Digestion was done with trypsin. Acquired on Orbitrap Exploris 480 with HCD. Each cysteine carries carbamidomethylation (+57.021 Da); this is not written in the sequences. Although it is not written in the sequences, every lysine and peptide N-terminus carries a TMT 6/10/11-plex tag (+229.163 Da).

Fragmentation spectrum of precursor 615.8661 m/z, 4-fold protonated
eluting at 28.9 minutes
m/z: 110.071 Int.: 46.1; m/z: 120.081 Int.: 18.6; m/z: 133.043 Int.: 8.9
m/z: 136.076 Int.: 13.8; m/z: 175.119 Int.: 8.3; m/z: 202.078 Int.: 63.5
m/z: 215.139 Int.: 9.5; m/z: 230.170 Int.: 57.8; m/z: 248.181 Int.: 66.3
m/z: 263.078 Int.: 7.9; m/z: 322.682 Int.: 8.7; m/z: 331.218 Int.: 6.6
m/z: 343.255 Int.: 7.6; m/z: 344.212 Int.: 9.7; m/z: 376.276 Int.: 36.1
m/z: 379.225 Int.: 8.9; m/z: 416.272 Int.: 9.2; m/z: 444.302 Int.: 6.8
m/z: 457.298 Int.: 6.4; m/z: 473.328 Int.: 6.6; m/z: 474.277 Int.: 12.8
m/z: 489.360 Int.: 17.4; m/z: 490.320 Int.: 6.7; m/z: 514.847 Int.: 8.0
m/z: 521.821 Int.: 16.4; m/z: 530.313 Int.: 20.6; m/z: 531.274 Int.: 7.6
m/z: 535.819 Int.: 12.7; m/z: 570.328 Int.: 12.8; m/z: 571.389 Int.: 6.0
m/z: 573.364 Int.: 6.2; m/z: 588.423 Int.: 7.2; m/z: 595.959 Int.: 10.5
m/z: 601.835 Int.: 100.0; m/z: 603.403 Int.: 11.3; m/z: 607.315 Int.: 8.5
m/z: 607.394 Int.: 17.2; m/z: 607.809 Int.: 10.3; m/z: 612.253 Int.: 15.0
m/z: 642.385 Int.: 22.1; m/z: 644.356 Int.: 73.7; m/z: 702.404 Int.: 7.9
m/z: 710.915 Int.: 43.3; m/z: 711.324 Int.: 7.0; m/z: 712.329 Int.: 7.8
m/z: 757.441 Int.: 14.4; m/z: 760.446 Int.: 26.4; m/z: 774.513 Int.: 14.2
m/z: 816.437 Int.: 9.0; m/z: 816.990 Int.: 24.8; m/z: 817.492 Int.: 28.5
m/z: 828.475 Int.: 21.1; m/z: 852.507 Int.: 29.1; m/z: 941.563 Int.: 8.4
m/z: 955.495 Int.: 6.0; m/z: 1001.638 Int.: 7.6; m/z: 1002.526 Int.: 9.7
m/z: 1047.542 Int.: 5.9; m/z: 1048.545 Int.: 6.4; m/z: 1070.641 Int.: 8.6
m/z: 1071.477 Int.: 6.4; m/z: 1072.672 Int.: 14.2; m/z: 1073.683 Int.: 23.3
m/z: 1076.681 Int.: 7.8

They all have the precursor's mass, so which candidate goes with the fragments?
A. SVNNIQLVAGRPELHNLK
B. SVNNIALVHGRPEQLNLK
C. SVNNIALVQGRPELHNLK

SVNNIALVHGRPEQLNLK, listed as B. How many b and y ions match? 8 for A, 17 for B and 14 for C.

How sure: very high
Peak identities: b4 644.356, whole tag 230.170, imm H 110.071, y10²⁺ 710.915, y1 376.276, y13²⁺ 852.507, y12²⁺ M+1 817.492, y11²⁺ 760.446, y12²⁺ 816.990, y9²⁺ 642.385, b6 828.475, b3 530.313, y2 489.360, b5 757.441, y10³⁺ 474.277, y7²⁺ 535.819, y3 603.403, b2 416.272, y7 1070.641, b7 941.563, y10-NH3²⁺ 702.404